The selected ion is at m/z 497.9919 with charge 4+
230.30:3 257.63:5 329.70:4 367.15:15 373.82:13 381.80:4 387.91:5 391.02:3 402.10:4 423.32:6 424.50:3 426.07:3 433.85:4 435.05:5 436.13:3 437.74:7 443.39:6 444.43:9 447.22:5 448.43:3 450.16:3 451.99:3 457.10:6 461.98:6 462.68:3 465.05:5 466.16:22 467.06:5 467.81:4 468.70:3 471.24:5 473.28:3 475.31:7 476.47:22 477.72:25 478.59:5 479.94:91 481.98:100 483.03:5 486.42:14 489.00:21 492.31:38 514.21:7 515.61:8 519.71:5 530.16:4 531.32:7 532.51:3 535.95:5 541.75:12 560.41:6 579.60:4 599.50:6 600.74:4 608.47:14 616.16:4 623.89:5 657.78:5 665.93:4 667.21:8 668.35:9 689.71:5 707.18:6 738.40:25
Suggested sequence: [TMT6plex]-HM[Oxidation]PYTDAM[Oxidation]IHEVQR
Probability correct: 95%
Theoretical neutral mass: 1987.9447 Da
Mass error: -3.1 ppm
Explained intensity: 11%
Observed mass: 1987.938 Da
Order not shown by the fragments: P3-Y4, T5-I9, H10-R14
Matched peaks: 367.15 -> b1, 541.75 -> y13+++, 608.47 -> y10++, 668.35 -> y5, 738.40 -> y12++

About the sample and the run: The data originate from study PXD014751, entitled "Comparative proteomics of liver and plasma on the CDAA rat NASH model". The sample was sourced from Rattus norvegicus. Recorded for this sample: strain: Han Wistar (RjHan:WI); time: 12 weeks on diet; diet: CDAA and CSAA animals mixed in one TMT plex. Digestion of the proteins employed trypsin. MS/MS on Orbitrap Fusion Lumos, fragmentation by CID. MS2 resolution: low (0.5 m/z tolerance).